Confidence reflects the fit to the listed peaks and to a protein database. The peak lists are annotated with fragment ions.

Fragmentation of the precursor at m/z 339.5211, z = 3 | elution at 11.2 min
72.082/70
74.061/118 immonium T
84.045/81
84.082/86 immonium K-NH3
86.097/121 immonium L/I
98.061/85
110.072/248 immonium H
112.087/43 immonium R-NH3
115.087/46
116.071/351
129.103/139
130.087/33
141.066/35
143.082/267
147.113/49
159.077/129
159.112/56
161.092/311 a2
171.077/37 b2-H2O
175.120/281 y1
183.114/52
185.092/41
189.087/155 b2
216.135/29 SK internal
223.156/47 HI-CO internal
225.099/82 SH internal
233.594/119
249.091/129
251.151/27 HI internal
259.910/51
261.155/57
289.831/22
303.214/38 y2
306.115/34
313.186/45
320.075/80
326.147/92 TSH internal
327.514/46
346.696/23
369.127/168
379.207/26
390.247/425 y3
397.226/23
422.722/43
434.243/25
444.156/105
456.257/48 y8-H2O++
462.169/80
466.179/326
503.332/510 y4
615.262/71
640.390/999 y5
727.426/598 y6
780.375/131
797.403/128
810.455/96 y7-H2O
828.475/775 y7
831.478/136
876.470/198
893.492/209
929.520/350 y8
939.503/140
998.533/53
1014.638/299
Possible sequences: {"STTSHISKR": "99%"}
Modifications: none
Calculated mass: 1015.5411 Da
Matched intensity: 57%
Backbone bonds with an ion: 8 of 8
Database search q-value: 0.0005
From protein: Paxillin (PXN, P49023)
Protein positions: 13-21
Precursor neutral mass: 1015.541 Da

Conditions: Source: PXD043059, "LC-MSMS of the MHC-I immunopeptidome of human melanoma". Sample from Homo sapiens. The sample: extract: MHC class I immunoprecipitated peptides. Was there a digestion step? No, the peptides were measured without protease treatment. Recorded on orbitrap.